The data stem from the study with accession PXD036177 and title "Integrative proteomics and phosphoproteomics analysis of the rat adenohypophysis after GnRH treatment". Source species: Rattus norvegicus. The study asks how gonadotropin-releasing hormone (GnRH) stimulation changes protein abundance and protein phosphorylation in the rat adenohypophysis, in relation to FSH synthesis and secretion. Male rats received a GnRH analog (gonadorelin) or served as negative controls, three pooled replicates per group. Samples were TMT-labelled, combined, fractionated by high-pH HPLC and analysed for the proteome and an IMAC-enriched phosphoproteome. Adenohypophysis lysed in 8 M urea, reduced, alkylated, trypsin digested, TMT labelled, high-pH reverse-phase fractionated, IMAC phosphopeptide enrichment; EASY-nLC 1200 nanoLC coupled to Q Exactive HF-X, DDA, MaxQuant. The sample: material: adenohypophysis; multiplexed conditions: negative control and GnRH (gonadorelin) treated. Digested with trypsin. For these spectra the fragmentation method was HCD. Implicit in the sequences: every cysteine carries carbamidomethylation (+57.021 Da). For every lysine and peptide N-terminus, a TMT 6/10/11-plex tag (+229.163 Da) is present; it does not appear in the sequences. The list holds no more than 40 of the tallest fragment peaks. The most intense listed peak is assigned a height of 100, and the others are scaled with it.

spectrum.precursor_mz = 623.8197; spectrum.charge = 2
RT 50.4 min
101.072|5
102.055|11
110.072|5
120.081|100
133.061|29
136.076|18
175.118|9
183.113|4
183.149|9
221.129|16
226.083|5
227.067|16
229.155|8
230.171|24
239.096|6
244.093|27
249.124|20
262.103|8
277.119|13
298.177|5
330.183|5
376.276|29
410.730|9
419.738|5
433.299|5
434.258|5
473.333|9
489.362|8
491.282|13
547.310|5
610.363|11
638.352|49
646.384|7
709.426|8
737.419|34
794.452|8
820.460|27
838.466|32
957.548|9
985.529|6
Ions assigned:
y1	133.061
y2	262.103
b2	434.258
b3	491.282
b4	638.352
b5	737.419
b6	838.466
b7	985.529
y2-H2O	244.093
b6-H2O	820.460
a5	709.426
internal TF-CO	221.129
internal TF	249.124
internal FE	277.119
imm E	102.055
imm F	120.081
whole tag	230.171
Likeliest peptide: GFGFVTFEN
Confidence in the match: very strong
Modified residues: only the fixed ones
Chemical formula: C57[13C]4H84N11[15N]O16
Explained intensity: 68%
Cleavages seen: 7 of 8
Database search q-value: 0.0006
Precursor neutral mass: 1245.625 Da
Cleavage: one end was not made by the enzyme
Order not fixed by the main ion series: G1-F2